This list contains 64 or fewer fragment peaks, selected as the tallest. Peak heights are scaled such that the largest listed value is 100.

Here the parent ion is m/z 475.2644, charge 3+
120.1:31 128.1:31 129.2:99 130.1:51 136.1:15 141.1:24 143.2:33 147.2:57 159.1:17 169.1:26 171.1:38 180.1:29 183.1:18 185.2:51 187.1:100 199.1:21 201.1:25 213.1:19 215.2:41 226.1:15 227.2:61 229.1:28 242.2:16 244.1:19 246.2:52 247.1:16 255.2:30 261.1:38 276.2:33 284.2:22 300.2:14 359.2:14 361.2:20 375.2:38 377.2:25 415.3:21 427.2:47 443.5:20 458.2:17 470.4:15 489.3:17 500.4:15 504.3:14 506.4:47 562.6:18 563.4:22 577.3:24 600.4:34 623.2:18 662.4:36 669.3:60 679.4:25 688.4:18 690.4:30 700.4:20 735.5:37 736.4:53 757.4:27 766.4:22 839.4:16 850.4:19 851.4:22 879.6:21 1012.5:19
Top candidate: ADLLADHTEVIVK
Reliability: very strong
Mods: none
Mass error: -0.3 ppm
Bond coverage: 8 of 12
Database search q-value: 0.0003
Order not shown by the fragments: A1-D2, A5-D6, T8-E9
Fragment annotation: 147.2 y1, 246.2 y2, 359.2 y3, 458.2 y4, 688.4 y6, 276.2 y7+++, 506.4 y9++, 187.1 b2, 736.4 b7, 129.2 y1-H2O, 169.1 b2-H2O, 159.1 a2, 300.2 b3 or b6++

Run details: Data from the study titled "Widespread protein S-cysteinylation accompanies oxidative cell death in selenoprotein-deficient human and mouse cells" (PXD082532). Organisms in this study: Homo sapiens and Mus musculus. Recorded for this sample: extract: in-gel tryptic digest. Protease for the digest: trypsin. Peptides were fragmented with HCD and the spectra were recorded on Orbitrap Fusion Lumos. Expect fragment mass errors of up to 0.5 m/z.